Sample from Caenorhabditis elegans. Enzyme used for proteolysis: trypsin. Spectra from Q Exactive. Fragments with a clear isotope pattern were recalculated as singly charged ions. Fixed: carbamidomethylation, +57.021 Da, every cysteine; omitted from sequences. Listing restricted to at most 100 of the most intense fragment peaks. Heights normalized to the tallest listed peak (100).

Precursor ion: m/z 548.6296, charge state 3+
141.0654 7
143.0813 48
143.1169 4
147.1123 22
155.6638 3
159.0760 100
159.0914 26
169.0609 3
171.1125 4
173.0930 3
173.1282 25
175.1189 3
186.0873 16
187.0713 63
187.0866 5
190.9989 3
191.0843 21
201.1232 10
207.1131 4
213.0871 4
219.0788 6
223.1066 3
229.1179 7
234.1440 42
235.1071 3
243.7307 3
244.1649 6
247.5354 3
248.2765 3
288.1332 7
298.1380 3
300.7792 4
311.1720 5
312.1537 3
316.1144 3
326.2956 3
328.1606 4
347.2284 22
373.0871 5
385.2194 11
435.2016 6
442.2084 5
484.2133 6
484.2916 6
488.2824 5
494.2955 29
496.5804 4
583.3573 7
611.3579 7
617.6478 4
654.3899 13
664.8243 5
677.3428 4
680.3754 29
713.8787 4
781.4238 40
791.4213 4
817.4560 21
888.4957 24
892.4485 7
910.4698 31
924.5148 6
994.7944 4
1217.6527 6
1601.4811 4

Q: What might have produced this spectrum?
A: AANAVESIAYAVVHTK
Estimated confidence: very strong
Lower-ranked matches: nothing close

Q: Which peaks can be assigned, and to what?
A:
* 147.1123 = y1
* 385.2194 = y3
* 484.2916 = y4
* 583.3573 = y5
* 654.3899 = y6
* 817.4560 = y7
* 888.4957 = y8
* 1217.6527 = y11
* 143.0813 = b2
* 328.1606 = b4